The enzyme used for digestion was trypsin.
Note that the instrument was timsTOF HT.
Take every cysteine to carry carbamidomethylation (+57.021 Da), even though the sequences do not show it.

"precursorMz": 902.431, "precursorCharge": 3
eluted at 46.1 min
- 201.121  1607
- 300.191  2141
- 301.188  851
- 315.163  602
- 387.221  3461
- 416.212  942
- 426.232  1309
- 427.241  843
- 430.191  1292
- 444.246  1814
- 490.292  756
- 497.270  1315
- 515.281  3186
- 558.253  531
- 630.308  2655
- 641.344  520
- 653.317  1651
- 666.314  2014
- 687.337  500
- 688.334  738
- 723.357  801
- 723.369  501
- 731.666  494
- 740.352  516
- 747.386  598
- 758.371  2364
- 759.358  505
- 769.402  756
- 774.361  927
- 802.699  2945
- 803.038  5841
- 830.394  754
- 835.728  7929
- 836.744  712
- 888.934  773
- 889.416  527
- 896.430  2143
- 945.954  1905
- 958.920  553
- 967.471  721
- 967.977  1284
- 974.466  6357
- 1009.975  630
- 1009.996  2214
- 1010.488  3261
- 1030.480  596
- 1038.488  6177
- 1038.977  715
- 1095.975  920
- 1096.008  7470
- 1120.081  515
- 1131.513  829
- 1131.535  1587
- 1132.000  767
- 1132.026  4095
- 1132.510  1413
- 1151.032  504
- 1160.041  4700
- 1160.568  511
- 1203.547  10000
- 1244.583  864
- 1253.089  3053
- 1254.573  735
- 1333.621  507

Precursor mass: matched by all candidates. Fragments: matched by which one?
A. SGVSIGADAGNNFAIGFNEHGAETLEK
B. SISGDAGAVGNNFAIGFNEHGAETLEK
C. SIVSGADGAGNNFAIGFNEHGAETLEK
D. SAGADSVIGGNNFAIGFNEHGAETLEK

Answer: C
Matched b and y ions per candidate: 11 for A, 9 for B, 21 for C and 7 for D.

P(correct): 99%
Labelled peaks: 201.121 = b2+, 300.191 = b3+, 387.221 = b4+, 426.232 = b5-H2O+, 444.246 = b5+, 490.292 = y4+, 497.270 = b6-H2O+, 515.281 = b6+, 630.308 = b7+, 666.314 = y12++, 687.337 = b8+, 740.352 = b9-H2O+, 747.386 = y7+, 758.371 = b9+, 802.699 = y24+++, 803.038 = y24+++ 13C, 835.728 = y25+++, 888.934 = y16++, 896.430 = p-H2O+++, 945.954 = y17++, 974.466 = y18++, 1009.975 = y19++, 1038.488 = y20++, 1096.008 = y21++, 1131.535 = y22++, 1132.026 = y22++ 13C, 1151.032 = y23-H2O++, 1160.041 = y23++, 1203.547 = y24++, 1244.583 = y25-NH3++, 1253.089 = y25++